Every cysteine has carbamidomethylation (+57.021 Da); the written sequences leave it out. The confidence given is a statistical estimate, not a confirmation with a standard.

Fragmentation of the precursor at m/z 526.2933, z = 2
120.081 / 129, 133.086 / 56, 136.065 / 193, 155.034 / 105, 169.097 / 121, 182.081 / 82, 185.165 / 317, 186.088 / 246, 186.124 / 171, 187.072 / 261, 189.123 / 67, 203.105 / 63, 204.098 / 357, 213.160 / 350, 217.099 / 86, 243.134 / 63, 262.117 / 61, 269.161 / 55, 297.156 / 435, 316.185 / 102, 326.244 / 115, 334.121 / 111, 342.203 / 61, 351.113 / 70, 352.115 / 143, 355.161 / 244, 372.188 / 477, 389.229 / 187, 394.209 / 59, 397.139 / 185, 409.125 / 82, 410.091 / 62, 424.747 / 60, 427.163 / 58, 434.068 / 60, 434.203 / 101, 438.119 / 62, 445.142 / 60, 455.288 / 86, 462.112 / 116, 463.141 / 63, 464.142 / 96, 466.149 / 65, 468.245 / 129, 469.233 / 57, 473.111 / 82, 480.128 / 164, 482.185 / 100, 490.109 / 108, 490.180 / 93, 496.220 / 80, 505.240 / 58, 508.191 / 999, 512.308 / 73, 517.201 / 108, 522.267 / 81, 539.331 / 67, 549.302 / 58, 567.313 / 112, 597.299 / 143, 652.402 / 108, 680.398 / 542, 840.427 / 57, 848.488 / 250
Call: IVLEGPAPAQG, firm, 99%
Modifications: none; Formula: C47H78N12O15; Calculated mass: 1050.5710 Da; Precursor error: +1.0 ppm; Intensity explained: 43%; Protein match: Apolipoprotein C-I (APOC1, P02654); Protein positions: 16-26
Fragment annotation:
120.081 / 129 [none], 133.086 / 56 [none], 136.065 / 193 [none], 155.034 / 105 [none], 169.097 / 121 [none], 182.081 / 82 [none], 185.165 / 317 [a2], 186.088 / 246 [y2-H2O], 186.124 / 171 [none], 187.072 / 261 [y2-NH3], 189.123 / 67 [none], 203.105 / 63 [none], 204.098 / 357 [y2], 213.160 / 350 [b2], 217.099 / 86 [none], 243.134 / 63 [none], 262.117 / 61 [none], 269.161 / 55 [none], 297.156 / 435 [int. PAQ], 316.185 / 102 [none], 326.244 / 115 [b3], 334.121 / 111 [none], 342.203 / 61 [int. VLE], 351.113 / 70 [none], 352.115 / 143 [none], 355.161 / 244 [y4-NH3], 372.188 / 477 [y4], 389.229 / 187 [none], 394.209 / 59 [none], 397.139 / 185 [none], 409.125 / 82 [none], 410.091 / 62 [none], 424.747 / 60 [none], 427.163 / 58 [none], 434.068 / 60 [none], 434.203 / 101 [none], 438.119 / 62 [none], 445.142 / 60 [none], 455.288 / 86 [b4], 462.112 / 116 [none], 463.141 / 63 [none], 464.142 / 96 [none], 466.149 / 65 [none], 468.245 / 129 [none], 469.233 / 57 [none], 473.111 / 82 [none], 480.128 / 164 [none], 482.185 / 100 [none], 490.109 / 108 [none], 490.180 / 93 [none], 496.220 / 80 [none], 505.240 / 58 [none], 508.191 / 999 [none], 512.308 / 73 [b5], 517.201 / 108 [none], 522.267 / 81 [none], 539.331 / 67 [none], 549.302 / 58 [none], 567.313 / 112 [none], 597.299 / 143 [y7], 652.402 / 108 [a7], 680.398 / 542 [b7], 840.427 / 57 [none], 848.488 / 250 [b9]

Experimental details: The sample under study is from Homo sapiens. The sample: strain: A375; material: melanoma cells; genotype: wild type; extract: MHC class I immunopeptides (mild acid elution); method: Orbitrap Astral, data dependent acquisition. Sample preparation did not include digestion with a protease. Dissociation method: HCD.